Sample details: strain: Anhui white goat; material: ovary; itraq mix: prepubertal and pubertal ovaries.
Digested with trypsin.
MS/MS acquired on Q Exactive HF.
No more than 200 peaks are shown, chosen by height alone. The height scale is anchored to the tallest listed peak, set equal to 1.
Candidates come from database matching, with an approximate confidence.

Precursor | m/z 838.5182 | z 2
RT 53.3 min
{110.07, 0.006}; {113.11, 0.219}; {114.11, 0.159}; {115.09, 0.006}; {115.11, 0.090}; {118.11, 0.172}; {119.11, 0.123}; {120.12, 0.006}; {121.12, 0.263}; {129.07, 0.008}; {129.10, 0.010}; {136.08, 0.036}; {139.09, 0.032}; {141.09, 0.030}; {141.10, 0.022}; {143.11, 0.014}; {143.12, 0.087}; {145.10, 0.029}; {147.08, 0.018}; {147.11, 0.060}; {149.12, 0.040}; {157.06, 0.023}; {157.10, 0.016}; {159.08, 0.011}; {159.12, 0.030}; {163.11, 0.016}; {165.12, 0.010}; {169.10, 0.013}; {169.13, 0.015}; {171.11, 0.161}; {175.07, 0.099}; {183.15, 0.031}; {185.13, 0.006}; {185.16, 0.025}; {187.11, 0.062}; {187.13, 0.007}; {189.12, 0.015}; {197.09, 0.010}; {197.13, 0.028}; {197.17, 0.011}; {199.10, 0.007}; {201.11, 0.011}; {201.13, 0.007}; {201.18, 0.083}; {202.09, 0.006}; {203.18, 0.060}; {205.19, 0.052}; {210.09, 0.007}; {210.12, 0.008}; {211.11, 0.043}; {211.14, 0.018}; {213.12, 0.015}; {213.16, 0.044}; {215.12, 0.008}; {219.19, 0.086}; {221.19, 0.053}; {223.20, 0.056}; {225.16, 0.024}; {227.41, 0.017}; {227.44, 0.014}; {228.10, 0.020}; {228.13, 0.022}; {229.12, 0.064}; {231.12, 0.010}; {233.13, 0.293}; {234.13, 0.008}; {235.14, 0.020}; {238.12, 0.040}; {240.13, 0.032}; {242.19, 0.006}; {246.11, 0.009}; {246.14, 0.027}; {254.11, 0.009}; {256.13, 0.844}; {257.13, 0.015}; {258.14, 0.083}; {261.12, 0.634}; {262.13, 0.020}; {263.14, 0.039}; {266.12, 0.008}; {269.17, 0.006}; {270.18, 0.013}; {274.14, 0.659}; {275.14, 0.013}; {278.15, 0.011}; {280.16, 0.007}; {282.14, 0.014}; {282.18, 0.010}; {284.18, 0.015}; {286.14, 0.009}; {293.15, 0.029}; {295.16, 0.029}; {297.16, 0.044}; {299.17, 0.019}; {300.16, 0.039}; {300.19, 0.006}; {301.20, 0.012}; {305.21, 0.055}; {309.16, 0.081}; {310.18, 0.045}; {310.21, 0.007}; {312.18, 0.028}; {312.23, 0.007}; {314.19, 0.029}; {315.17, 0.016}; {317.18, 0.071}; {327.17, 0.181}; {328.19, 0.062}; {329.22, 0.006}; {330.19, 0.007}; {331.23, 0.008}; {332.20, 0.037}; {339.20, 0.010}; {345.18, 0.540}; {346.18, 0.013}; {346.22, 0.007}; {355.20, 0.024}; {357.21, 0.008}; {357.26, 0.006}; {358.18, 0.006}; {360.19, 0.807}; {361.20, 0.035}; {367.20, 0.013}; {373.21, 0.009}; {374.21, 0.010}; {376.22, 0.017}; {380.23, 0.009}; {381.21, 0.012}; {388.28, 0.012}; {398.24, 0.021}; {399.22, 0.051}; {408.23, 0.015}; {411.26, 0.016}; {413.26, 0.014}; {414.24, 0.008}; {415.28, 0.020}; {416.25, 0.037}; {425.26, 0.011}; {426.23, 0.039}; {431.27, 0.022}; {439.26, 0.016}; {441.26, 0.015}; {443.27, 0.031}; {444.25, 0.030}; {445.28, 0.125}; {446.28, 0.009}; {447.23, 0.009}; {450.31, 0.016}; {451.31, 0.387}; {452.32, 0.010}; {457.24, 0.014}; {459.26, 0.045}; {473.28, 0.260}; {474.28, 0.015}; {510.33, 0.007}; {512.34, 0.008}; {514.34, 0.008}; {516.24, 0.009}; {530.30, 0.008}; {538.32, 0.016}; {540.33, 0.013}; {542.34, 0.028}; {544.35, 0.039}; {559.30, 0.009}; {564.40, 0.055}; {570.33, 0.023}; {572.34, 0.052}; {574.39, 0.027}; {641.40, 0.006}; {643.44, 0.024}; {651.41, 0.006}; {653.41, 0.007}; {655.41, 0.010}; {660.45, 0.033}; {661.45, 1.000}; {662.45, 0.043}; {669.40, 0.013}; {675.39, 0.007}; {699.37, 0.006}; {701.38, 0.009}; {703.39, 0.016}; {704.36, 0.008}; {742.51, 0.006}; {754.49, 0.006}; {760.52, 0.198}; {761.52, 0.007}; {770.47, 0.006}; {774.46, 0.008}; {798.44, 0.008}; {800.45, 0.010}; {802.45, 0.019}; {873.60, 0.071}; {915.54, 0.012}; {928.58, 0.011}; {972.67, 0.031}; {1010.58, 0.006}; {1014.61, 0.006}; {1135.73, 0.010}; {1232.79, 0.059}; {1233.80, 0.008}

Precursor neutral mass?
Subtract 1.00728 from the m/z and multiply the result by 2: 1675.022 Da.

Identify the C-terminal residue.
Lysine, K.

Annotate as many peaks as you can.
y1+ = 451.31 | y2+ = 564.40 | y3+ = 661.45 | y4+ = 760.52 | y5+ = 873.60 | y6+ = 972.67 | y7+ = 1135.73 | y8+ = 1232.79 | b2+ = 175.07 | b3+ = 274.14 | b4+ = 345.18 | b5+ = 444.25 | b7+ = 704.36 | y3-H2O+ = 643.44 | y4-H2O+ = 742.51 | b2-H2O+ = 157.06 | b3-H2O+ = 256.13 | b4-H2O+ = 327.17 | b5-H2O+ = 426.23 | a2+ = 147.08 | a3+ = 246.14 | a4+ = 317.18 | a5+ = 416.25 | internal VA-CO = 143.12 | internal SV-H2O = 169.10 | internal VP-CO = 169.13 | internal VA = 171.11 | internal PL-CO = 183.15 | internal VI-CO = 185.16 | internal SV = 187.11 | internal VP = 197.13 | internal PL = 211.14 | internal VI = 213.16 | internal PY-CO = 233.13 | internal YV-CO = 235.14 | internal SVA-H2O = 240.13 | internal SVA = 258.14 | internal PY = 261.12 | internal YV = 263.14 | internal VAV = 270.18 | internal IVP = 310.21 | internal VIV = 312.23 | internal VPY = 360.19 | internal YVI = 376.22 | internal VPYV = 459.26 | internal PYVI = 473.28 | internal PYVIV = 572.34 | internal PYVIVP = 669.40 | imm Y = 136.08 | reporter ion = 113.11 | reporter ion = 114.11 | reporter ion = 115.11 | reporter ion = 118.11 | reporter ion = 119.11 | reporter ion = 120.12 | reporter ion = 121.12 | internal PY-CO isotope = 234.13 | b3-H2O+ isotope = 257.13 | internal PY isotope = 262.13 | b3+ isotope = 275.14 | b4+ isotope = 346.18 | internal VPY isotope = 361.20 | y1+ isotope = 452.32 | internal PYVI isotope = 474.28 | y3+ isotope = 662.45 | y4+ isotope = 761.52 | y8+ isotope = 1233.80

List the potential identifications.
SSVAVPYVIVPLK[iTRAQ8plex] [confident, 99%]

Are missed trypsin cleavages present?
Zero.

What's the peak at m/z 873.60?
m/z 873.60 = y5+; the last 5 residues (IVPLK), charge 1+.

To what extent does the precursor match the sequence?
Calculated m/z: 838.5186; error: -0.5 ppm.